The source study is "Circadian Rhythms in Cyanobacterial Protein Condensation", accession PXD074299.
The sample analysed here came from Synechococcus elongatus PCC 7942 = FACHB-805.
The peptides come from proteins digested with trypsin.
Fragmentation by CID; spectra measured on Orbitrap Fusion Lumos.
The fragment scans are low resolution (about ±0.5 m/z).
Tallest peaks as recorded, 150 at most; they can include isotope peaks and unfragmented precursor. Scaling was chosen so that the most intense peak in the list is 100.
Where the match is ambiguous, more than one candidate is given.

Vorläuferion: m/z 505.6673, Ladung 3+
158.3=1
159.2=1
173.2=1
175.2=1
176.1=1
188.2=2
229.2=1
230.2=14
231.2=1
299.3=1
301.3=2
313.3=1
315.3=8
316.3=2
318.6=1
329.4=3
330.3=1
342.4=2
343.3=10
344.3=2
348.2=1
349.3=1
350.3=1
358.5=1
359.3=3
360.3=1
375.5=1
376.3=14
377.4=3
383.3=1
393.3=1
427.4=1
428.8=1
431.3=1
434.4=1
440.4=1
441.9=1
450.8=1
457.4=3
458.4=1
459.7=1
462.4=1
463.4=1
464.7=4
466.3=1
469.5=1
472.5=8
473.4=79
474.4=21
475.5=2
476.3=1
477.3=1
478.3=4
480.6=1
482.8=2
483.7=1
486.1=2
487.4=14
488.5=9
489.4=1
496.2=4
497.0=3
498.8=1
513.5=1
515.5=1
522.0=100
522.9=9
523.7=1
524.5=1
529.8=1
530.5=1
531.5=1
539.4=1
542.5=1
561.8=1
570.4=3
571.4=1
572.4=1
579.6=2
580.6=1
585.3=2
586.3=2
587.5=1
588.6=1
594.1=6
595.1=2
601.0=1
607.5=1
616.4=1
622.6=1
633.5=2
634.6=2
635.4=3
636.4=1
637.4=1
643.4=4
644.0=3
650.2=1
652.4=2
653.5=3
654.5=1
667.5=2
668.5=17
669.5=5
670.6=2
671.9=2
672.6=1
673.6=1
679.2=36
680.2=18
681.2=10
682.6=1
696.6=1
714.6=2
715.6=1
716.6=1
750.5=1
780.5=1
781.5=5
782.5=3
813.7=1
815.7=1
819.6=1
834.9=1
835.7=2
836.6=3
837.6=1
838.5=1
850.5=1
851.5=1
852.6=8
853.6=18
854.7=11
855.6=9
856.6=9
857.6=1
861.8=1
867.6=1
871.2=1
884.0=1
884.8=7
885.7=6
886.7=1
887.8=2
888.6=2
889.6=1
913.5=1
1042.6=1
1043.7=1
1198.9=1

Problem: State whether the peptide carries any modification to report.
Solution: Yes. To report: a TMT 6/10/11-plex tag on the N-terminus, a TMT 6/10/11-plex tag on K4 and a TMT 6/10/11-plex tag on K7.

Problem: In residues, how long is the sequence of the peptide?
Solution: Residue count: 7.

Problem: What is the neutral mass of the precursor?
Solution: From (m/z − 1.00728) × 3 we get 1513.980 Da.

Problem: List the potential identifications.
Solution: (tmt)-VQIK(tmt)DPK(tmt)
Match probability: 99%

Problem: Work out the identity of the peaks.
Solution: 329.4 b1, 359.3 y1-NH3, 360.3 y1-NH3 13C, 376.3 y1, 377.4 y1 13C, 457.4 b2, 458.4 b2 13C, 473.4 y2 or y4 2+, 522.0 b5 2+, 594.1 y6 2+

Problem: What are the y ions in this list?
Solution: y1 and y6.

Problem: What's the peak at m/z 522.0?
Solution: m/z: 522.0 | Ion: b5 2+ | Description: the first 5 residues (VQIKD), charge 2+

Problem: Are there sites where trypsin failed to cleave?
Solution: Yes, 1; the enzyme did not cut after K4.

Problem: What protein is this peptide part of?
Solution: Nitrate/nitrite binding protein NrtA (nrtA, P38043), residues 163 to 169.